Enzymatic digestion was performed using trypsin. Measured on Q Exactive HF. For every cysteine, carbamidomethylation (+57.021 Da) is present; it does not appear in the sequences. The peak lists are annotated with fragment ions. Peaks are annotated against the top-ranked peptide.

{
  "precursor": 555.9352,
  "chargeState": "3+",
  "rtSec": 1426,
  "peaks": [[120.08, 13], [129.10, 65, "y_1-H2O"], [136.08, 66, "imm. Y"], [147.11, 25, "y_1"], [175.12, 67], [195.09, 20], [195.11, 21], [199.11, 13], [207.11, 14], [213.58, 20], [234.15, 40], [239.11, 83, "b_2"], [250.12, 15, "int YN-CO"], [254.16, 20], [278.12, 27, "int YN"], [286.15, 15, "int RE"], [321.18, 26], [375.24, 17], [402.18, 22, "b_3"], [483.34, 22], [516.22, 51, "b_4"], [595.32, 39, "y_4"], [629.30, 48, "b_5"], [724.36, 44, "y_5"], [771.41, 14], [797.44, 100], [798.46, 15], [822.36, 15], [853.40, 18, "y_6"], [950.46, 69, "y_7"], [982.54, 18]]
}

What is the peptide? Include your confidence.
1) THYNLSPEEYREK (confident, 99%)